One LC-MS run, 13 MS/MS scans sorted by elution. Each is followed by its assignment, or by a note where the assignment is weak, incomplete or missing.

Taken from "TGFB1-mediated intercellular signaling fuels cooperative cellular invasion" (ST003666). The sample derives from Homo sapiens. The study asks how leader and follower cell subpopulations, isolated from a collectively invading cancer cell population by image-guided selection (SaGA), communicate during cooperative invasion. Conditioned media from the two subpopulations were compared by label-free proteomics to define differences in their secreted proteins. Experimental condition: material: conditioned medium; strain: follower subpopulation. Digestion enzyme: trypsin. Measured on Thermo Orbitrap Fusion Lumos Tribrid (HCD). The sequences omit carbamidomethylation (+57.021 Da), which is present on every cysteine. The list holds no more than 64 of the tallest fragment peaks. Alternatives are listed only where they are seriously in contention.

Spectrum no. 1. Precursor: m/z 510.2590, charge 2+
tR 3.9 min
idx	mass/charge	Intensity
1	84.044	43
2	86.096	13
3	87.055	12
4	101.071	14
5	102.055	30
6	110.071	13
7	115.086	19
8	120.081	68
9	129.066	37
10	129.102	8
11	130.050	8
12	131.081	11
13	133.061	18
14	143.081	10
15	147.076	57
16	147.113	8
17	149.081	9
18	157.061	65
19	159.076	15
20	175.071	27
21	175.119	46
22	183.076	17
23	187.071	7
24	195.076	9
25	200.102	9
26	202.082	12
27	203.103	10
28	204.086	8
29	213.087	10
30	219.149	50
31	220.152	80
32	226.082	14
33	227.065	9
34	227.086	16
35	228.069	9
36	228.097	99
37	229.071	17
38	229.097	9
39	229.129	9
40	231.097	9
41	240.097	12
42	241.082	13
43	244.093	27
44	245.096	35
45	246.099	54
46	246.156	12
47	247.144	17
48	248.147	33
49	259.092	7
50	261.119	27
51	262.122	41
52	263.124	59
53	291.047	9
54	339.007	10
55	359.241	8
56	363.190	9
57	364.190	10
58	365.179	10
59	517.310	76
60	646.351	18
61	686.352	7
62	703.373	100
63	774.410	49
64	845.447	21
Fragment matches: 175.12 (y1); 246.16 (y2); 359.24 (y3); 517.31 (y5); 646.35 (y6); 703.37 (y7); 774.41 (y8); 845.45 (y9); 175.07 (b2); 229.13 (y2-17); 686.35 (y7-17); 157.06 (b2-18); 228.10 (b3-18); 147.08 (a2); 200.10 (internal AAG); 226.08 (internal GEG-18); 244.09 (internal GEG); 84.04 (imm(E-18)); 86.10 (imm(L/I)); 102.06 (imm(E))
Best match: SSAAGEGTLAR
Conf.: firm

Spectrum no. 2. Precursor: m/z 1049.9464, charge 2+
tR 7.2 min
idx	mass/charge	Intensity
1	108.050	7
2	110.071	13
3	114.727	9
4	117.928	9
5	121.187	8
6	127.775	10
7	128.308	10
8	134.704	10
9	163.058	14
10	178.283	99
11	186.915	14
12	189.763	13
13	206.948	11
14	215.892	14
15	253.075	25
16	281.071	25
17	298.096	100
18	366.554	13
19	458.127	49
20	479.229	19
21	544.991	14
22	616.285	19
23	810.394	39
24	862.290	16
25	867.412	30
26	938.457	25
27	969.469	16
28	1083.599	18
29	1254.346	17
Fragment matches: 479.23 (y4); 616.29 (y5); 810.39 (y7); 867.41 (y8); 938.46 (y9); 298.10 (b2); 458.13 (b3); 862.29 (b7); 110.07 (imm(H))
Best match: CHCSPGYVAEAGPPHCTAK
Conf.: good

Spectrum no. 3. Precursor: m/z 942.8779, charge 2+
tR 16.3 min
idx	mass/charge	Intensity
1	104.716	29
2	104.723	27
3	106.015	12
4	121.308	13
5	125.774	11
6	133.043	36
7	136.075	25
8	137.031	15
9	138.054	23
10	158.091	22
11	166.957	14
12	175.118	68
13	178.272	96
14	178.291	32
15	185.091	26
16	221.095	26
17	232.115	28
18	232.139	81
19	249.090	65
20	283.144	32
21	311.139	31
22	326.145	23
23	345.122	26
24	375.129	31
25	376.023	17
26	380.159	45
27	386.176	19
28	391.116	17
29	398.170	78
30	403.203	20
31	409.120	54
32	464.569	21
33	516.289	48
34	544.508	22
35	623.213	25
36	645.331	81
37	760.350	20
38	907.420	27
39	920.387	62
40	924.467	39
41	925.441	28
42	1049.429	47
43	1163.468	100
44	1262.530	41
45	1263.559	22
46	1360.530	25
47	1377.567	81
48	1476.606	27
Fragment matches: 175.12 (y1); 403.20 (y3); 516.29 (y4); 645.33 (y5); 760.35 (y6); 920.39 (y7); 1049.43 (y8); 1163.47 (y9); 1262.53 (y10); 1377.57 (y11); 249.09 (b2); 409.12 (b3); 623.21 (b5); 158.09 (y1-17); 386.18 (y3-17); 1360.53 (y11-17); 185.09 (b2-64); 345.12 (b3-64); 391.12 (b3-18); 221.10 (a2); 133.04 (imm(C(cam)))
Best match: M[+15.9949]TCVDVNECDELNNR
Conf.: firm

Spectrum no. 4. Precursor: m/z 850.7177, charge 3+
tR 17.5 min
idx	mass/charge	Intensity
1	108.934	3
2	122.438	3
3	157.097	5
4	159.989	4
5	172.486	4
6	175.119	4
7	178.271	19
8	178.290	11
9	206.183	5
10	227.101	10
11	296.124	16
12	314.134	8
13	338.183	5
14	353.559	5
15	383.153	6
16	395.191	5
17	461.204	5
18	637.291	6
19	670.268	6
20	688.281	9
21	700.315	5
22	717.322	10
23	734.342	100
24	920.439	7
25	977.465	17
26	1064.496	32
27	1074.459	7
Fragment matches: 175.12 (y1); 637.29 (y7); 734.34 (y8); 920.44 (y10); 977.47 (y11); 1064.50 (y12); 688.28 (b7); 1074.46 (b11); 717.32 (y8-17); 383.15 (b4-18); 670.27 (b7-18); 157.10 (a2); 227.10 (internal PE); 296.12 (internal PSE-18); 314.13 (internal PSE)
Best match: SPSEESAPTTSPESVSGSVPSSGSSGR
Conf.: good

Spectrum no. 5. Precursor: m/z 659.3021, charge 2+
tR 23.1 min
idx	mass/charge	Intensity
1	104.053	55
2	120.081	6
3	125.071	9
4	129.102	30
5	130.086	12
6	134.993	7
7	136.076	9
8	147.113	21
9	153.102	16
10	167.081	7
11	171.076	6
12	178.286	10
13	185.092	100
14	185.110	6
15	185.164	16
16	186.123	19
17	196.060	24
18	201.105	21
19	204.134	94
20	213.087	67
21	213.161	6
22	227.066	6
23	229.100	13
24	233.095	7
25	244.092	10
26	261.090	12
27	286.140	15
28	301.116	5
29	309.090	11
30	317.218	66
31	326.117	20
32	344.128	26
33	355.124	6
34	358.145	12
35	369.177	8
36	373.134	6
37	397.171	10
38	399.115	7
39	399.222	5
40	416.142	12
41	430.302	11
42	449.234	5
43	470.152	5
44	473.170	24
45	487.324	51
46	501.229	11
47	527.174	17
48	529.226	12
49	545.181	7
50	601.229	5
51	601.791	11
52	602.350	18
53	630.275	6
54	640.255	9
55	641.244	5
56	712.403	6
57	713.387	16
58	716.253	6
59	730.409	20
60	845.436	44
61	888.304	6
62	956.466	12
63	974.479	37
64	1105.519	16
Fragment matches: 147.11 (y1); 204.13 (y2); 317.22 (y3); 430.30 (y4); 487.32 (y5); 602.35 (y6); 730.41 (y7); 845.44 (y8); 974.48 (y9); 1105.52 (y10); 601.79 (y11^2+); 213.09 (b2); 344.13 (b3); 473.17 (b4); 716.25 (b6); 888.30 (b8); 129.10 (y1-18); 130.09 (y1-17); 186.12 (y2-18); 712.40 (y7-18); 713.39 (y7-17); 956.47 (y9-18); 326.12 (b3-18); 185.09 (a2); 201.11 (internal PM-28); 229.10 (internal PM); 233.10 (internal ME-28); 244.09 (internal DQ); 261.09 (internal ME); 286.14 (internal DGL); 301.12 (internal QDG); 355.12 (internal EDQ-18); 358.15 (internal PME); 373.13 (internal EDQ); 399.22 (internal DGLL); 416.14 (internal DQDG); 601.23 (internal PMEDQ); 104.05 (imm(M))
Best match: DPMEDQDGLLGK
Conf.: firm

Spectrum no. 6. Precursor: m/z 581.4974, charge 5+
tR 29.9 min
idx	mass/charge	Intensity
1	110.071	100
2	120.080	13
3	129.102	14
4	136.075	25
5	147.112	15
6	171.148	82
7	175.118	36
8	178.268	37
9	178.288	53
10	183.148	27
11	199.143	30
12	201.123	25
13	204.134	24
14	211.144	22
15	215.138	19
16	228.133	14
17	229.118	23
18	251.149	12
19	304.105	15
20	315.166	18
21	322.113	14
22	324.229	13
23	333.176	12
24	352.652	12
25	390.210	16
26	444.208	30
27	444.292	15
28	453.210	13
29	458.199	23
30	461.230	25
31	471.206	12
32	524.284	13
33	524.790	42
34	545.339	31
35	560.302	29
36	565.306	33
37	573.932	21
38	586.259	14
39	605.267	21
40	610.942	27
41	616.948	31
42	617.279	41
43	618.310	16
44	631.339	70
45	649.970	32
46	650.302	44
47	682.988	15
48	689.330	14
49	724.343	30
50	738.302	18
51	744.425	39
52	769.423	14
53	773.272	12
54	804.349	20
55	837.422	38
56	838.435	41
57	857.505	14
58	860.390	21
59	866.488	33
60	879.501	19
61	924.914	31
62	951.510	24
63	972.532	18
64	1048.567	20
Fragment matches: 147.11 (y1); 204.13 (y2); 333.18 (y3); 461.23 (y4); 560.30 (y5); 631.34 (y6); 744.43 (y7); 857.51 (y8); 972.53 (y9); 199.14 (b2); 682.99 (b18^3+); 129.10 (y1-18); 315.17 (y3-18); 444.21 (y4-17); 171.15 (a2); 453.21 (internal SHLD); 110.07 (imm(H))
Best match: VVEINHEDLGHDHVSHLDILAVQEGK
Conf.: good

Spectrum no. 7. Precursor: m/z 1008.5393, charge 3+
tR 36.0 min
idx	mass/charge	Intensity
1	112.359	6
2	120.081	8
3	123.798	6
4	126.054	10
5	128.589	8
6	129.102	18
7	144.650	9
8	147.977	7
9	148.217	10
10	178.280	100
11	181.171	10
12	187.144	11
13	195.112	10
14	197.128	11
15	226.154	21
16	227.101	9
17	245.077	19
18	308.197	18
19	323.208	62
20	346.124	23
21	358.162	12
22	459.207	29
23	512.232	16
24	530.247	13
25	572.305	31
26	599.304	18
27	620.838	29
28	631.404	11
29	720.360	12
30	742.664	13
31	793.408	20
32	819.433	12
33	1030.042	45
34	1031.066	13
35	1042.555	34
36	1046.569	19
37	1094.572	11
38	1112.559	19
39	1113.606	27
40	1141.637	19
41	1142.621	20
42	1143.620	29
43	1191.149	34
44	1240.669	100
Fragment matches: 599.30 (y5); 793.41 (y7); 1046.57 (y9); 1143.62 (y10); 572.31 (y10^2+); 1240.67 (y11); 620.84 (y11^2+); 1030.04 (y19^2+); 1142.62 (y21^2+); 1191.15 (y22^2+); 459.21 (b4); 129.10 (y1-18); 197.13 (b2-18); 819.43 (b8-18); 1141.64 (b11-18); 187.14 (a2); 195.11 (internal PP); 226.15 (internal PK); 227.10 (internal PE); 245.08 (internal DE); 308.20 (internal PPL); 323.21 (internal PPK); 346.12 (internal TDE); 358.16 (internal DEL); 512.23 (internal PEGEV)
Best match: LTDELAPPKPPLPEGEVPPPRPPPPEEK
Conf.: good

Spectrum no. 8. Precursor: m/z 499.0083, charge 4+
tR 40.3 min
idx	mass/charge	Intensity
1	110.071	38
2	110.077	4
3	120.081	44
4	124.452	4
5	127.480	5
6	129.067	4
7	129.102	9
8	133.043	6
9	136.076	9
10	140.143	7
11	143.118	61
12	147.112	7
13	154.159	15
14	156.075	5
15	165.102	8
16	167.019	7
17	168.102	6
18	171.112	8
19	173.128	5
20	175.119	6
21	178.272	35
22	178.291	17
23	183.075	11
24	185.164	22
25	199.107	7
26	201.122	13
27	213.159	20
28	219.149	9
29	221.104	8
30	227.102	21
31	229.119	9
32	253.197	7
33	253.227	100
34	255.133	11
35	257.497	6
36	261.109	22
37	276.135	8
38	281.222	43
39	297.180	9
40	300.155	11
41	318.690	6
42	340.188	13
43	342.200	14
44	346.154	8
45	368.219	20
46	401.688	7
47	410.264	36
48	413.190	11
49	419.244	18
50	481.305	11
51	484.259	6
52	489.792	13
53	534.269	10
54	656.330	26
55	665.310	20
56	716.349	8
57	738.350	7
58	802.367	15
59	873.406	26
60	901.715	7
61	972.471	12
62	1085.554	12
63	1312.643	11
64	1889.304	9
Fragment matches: 175.12 (y1); 419.24 (y3); 534.27 (y4); 665.31 (y5); 802.37 (y6); 401.69 (y6^2+); 873.41 (y7); 972.47 (y8); 1085.55 (y9); 656.33 (y11^2+); 171.11 (b2); 716.35 (y12-17^2+); 143.12 (a2); 340.19 (internal PEI); 342.20 (internal EIV); 413.19 (internal FQH); 110.07 (imm(H)); 120.08 (imm(F))
Best match: GIVFQHPEIVAHMDLMR
Conf.: firm

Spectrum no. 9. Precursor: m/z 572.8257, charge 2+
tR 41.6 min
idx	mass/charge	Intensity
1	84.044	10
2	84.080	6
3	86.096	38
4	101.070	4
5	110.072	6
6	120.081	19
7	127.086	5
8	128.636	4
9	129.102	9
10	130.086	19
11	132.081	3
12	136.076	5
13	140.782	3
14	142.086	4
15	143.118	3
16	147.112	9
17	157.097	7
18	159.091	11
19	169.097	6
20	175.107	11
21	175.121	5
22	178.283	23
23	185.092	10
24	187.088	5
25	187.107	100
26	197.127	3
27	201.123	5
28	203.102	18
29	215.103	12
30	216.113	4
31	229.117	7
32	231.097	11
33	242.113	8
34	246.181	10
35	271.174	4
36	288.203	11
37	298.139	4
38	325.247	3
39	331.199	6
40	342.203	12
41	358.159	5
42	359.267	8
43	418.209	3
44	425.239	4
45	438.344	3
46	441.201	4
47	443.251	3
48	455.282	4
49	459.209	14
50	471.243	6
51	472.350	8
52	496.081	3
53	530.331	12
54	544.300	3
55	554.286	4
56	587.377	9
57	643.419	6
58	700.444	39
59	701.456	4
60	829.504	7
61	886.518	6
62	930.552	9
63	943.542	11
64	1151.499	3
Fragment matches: 147.11 (y1); 246.18 (y2); 359.27 (y3); 472.35 (y4); 587.38 (y5); 829.50 (y7); 930.55 (y8); 215.10 (b2); 129.10 (y1-18); 130.09 (y1-17); 298.14 (b3-18); 187.11 (a2); 342.20 (internal IDI); 358.16 (internal EID); 443.25 (internal VTEI); 459.21 (internal TEID); 471.24 (internal EIDI); 84.04 (imm(E-18)); 84.08 (imm(K-17)); 86.10 (imm(L/I))
Best match: DVTEIDILVK
Conf.: firm

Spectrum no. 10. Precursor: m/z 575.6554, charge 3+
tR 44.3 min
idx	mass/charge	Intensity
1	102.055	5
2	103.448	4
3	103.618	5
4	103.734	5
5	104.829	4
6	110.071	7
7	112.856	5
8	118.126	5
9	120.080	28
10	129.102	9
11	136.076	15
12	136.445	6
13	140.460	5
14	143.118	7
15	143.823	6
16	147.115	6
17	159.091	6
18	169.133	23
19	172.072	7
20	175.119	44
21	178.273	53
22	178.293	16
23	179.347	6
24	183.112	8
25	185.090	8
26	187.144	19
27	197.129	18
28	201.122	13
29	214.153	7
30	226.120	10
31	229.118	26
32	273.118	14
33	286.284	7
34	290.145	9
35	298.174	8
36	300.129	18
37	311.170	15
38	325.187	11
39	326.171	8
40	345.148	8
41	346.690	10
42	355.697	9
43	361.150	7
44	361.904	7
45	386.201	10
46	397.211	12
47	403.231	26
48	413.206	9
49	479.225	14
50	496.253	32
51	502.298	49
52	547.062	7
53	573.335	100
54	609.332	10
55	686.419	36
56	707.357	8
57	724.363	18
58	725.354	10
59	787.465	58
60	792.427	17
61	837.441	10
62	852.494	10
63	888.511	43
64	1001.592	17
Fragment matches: 175.12 (y1); 290.15 (y2); 403.23 (y3); 502.30 (y4); 573.34 (y5); 686.42 (y6); 787.47 (y7); 888.51 (y8); 1001.59 (y9); 229.12 (b2); 326.17 (b3); 724.36 (b7); 837.44 (b8); 273.12 (y2-17); 386.20 (y3-17); 201.12 (a2); 298.17 (a3); 169.13 (internal PV-28); 172.07 (internal NG); 197.13 (internal PV); 300.13 (internal NGQ); 311.17 (internal PVN); 496.25 (internal PVNGQ); 609.33 (internal PVNGQI)
Best match: IDPVNGQITTIAVLDR
Conf.: firm

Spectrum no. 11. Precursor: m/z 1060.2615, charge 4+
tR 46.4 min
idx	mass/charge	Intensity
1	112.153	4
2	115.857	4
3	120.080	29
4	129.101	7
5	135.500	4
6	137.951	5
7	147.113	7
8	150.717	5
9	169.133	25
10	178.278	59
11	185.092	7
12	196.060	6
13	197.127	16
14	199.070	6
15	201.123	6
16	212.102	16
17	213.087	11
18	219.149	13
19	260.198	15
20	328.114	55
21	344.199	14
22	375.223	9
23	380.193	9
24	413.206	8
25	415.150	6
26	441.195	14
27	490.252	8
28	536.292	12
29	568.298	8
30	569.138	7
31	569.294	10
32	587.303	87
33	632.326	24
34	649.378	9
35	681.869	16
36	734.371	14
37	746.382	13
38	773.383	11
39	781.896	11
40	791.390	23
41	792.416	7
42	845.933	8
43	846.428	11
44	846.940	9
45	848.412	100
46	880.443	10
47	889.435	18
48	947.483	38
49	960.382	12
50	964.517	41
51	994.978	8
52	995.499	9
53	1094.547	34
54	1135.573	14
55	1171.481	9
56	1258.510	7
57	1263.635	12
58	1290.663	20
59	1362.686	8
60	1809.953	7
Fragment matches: 147.11 (y1); 260.20 (y2); 375.22 (y3); 490.25 (y4); 587.30 (y5); 734.37 (y6); 791.39 (y7); 848.41 (y8); 947.48 (y9); 1094.55 (y10); 1290.66 (y12); 536.29 (b4); 649.38 (b5); 964.52 (b8); 1135.57 (b10); 568.30 (b10^2+); 1263.64 (b11); 632.33 (b11^2+); 1362.69 (b12); 681.87 (b12^2+); 746.38 (b13^2+); 781.90 (b14^2+); 845.93 (b15^2+); 889.44 (b16^2+); 994.98 (b18^2+); 129.10 (y1-18); 569.29 (y5-18); 773.38 (y7-18); 880.44 (b16-18^2+); 169.13 (internal PV-28); 185.09 (internal SP); 197.13 (internal PV); 201.12 (internal TV); 212.10 (internal PN); 213.09 (internal DP); 328.11 (internal PDD); 344.20 (internal PVF); 380.19 (internal PNPA); 441.20 (internal PDDL); 120.08 (imm(F)); 846.43 (b15^2+ isotope)
Best match: HRIELTVDGNQVEAQSPNPASTSADTNDPVFVGGFPDDLK
Conf.: firm

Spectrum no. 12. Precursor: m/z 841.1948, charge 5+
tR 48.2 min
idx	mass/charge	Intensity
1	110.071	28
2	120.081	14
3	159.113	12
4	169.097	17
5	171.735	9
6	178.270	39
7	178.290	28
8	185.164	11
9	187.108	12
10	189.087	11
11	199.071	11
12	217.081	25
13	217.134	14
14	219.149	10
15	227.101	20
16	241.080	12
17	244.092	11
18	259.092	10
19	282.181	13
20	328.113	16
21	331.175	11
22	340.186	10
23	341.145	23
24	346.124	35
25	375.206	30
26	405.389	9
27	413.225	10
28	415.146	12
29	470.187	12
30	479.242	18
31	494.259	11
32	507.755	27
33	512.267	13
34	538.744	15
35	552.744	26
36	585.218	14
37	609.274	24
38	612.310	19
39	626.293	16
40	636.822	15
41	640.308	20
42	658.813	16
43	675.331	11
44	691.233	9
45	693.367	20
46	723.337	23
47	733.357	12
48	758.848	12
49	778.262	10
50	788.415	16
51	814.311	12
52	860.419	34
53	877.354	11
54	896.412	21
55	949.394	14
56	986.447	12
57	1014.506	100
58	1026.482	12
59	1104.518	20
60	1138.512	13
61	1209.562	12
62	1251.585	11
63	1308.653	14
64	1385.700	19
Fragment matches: 375.21 (y3); 512.27 (y4); 675.33 (y5); 788.42 (y6); 1014.51 (y8); 507.76 (y8^2+); 187.11 (b2); 877.35 (b8); 494.26 (y4-18); 169.10 (b2-18); 159.11 (a2); 282.18 (internal PAL); 328.11 (internal SEE-18); 340.19 (internal EIP); 341.15 (internal PEN); 346.12 (internal SEE); 470.19 (internal PENE); 479.24 (internal PPFH); 585.22 (internal PENED); 640.31 (internal PELYH); 110.07 (imm(H)); 120.08 (imm(F))
Best match: VSSEESEEIPPFHPFHPFPALPENEDTQPELYHPMK
Conf.: tentative

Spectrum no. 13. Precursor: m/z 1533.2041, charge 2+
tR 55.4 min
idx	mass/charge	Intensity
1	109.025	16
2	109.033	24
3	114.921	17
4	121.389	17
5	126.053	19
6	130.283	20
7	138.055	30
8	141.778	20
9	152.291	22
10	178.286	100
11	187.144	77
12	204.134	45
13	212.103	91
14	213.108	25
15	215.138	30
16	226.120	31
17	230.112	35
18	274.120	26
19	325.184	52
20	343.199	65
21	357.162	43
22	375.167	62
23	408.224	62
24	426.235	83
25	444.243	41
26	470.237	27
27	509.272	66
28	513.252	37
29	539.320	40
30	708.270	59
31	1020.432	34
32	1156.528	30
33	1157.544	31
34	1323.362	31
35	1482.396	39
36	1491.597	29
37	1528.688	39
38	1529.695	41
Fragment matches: 204.13 (y2); 408.22 (y4); 509.27 (y5); 1156.53 (y11); 1528.69 (y14); 215.14 (b2); 343.20 (b3); 444.24 (b4); 325.18 (b3-18); 426.24 (b4-18); 539.32 (b5-18); 187.14 (a2); 212.10 (internal QT-18); 226.12 (internal PQ); 230.11 (internal QT); 274.12 (internal IC); 375.17 (internal TIC); 213.11 (internal QT-18 isotope); 1529.70 (y14 isotope)
Best match: TIQTICLPSMYNDPQFGTSCEITGFGK
Conf.: good